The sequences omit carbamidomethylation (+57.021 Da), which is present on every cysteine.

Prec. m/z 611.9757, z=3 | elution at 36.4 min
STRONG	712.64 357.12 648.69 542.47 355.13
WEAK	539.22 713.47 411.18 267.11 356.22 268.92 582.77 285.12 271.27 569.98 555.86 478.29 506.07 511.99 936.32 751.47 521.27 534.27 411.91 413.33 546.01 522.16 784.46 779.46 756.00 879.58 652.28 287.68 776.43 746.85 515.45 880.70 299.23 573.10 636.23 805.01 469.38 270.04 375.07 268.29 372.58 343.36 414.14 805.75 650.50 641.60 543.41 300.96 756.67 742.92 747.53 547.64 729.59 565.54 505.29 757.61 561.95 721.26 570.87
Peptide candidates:
1) GQPGAKGEPGEIYFDIR (prob. 85%)
2) something else (prob. 15%)
Mods: none
Theoretical neutral mass: 1832.9057 Da
Precursor mass error: -0.2 ppm
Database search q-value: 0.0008
Precursor neutral mass: 1832.905 Da
Fragment matches:
ion	m/z
y2-NH3	271.27
y5++	357.12
b5	411.18
b6	539.22
y11++	648.69
y12++	712.64
y14++	776.43

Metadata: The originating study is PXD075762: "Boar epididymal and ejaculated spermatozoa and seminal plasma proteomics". Organism of origin: Sus scrofa domesticus. The study characterises the proteomes of boar epididymal spermatozoa, ejaculated spermatozoa and seminal plasma to identify seminal plasma proteins bound to ejaculated sperm. Pooled samples from several boars were separated by SDS-PAGE into 20 gel bands each, and each band was analysed by nanoLC-MS/MS, in technical triplicate for the sperm samples. The proteins underwent trypsin digestion. Acquisition: CID on LTQ Orbitrap Velos. The fragment scans are low resolution (about ±0.5 m/z).